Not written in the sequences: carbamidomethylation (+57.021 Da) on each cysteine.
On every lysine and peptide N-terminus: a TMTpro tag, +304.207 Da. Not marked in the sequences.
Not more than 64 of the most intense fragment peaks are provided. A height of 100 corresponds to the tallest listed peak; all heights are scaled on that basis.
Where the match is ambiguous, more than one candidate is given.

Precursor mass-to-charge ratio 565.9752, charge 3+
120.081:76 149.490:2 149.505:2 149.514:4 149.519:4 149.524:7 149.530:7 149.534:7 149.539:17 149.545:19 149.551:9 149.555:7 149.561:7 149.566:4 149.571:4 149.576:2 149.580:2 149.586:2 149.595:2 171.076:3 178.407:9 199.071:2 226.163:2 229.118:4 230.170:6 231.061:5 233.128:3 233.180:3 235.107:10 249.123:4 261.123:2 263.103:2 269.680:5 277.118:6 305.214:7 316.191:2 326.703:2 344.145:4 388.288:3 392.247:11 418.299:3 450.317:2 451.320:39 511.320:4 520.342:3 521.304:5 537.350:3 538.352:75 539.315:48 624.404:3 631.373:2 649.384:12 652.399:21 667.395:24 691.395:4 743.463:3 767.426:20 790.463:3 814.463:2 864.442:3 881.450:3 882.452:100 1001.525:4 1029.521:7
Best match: SFLDDFESK
P(correct): 99%
Modified residues: only the fixed ones
Formula: C65[13C]14H120N12[15N]4O24
Error: +1.5 ppm
Matched intensity: 75%
Bond coverage: 8 of 8
Protein match: WAS/WASL-interacting protein family member 2 (WIPF2, Q8TF74)
Protein's organism: Homo sapiens
Order not fixed by the main ion series: none
Peak identities: [(451.32, "y1"), (226.16, "y1 2+"), (538.35, "y2"), (269.68, "y2 2+"), (667.40, "y3"), (814.46, "y4"), (392.25, "b1"), (539.32, "b2"), (652.40, "b3"), (767.43, "b4"), (882.45, "b5"), (1029.52, "b6"), (520.34, "y2-H2O"), (649.38, "y3-H2O"), (521.30, "b2-H2O"), (864.44, "b5-H2O"), (511.32, "a2"), (624.40, "a3"), (1001.53, "a6"), (229.12, "LD internal"), (231.06, "DD internal"), (235.11, "DF-CO internal"), (249.12, "FE-CO internal"), (263.10, "DF internal"), (277.12, "FE internal"), (344.15, "LDD internal"), (120.08, "F immonium"), (305.21, "whole tag")]

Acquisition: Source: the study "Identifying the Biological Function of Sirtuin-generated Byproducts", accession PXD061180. The biological material was derived from Homo sapiens. The proteins underwent trypsin digestion. Instrument used: Orbitrap Fusion Lumos. Fragmentation used: HCD.